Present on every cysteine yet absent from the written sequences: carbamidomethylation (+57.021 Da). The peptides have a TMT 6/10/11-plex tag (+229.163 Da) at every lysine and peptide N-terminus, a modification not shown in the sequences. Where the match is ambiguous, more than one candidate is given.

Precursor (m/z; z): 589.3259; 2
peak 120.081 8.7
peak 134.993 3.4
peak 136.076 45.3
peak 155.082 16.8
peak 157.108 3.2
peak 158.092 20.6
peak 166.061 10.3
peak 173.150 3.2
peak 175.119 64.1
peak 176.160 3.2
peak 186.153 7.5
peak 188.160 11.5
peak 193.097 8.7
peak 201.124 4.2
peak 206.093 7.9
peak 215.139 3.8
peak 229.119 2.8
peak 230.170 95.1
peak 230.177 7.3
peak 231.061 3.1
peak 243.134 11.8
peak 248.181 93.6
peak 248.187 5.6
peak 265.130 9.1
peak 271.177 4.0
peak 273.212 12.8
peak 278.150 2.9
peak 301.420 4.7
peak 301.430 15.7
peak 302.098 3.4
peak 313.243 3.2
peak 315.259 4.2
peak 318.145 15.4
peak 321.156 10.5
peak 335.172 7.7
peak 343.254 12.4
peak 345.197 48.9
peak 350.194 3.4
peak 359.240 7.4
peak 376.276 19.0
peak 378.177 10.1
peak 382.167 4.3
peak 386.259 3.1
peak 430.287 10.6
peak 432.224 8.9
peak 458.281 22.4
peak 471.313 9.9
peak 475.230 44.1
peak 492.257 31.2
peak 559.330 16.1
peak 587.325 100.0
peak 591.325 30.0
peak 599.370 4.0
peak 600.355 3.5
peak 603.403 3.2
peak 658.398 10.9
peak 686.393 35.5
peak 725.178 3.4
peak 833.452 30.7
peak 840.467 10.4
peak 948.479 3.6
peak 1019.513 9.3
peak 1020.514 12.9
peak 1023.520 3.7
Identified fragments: 587.325 (b3), 230.170 (tag ion), 175.119 (y1), 345.197 (b1), 136.076 (immonium Y), 475.230 (y4-NH3), 686.393 (b4), 492.257 (y4), 833.452 (y7), 591.325 (y5), 458.281 (b2), 158.092 (y1-NH3), 155.082 (internal-PG), 559.330 (a3), 318.145 (internal-PGY), 243.134 (internal-LE), 658.398 (a4), 430.287 (a2), 321.156 (y2-NH3), 840.467 (b6), 378.177 (y3-NH3), 201.124 (internal-EV-CO), 215.139 (internal-LE-CO), 157.108 (y1-H2O), 229.119 (internal-EV)
Hits: {"DLEVPGYR": 0.99}
PTMs: only the fixed ones
Molecular formula: C50[13C]4H85N12[15N]O16
Matched intensity: 66%
Bonds covered: 6 of 7
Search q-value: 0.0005
Protein: Plexin-A4 (Plxna4, Q80UG2)
Location: 1336-1343
Precursor neutral mass: 1176.637 Da

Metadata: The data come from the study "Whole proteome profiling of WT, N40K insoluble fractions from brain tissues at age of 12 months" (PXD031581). Source species: Mus musculus. The sample: run type: fraction series; material: hippocampus; time: 12 months of age; extract: RIPA-insoluble fraction (8 M urea, 2% SDS); tmt mix: wild type and N40K transgenic; fraction: 33. Digestion: trypsin. Instrument and fragmentation method: Q Exactive HF, HCD.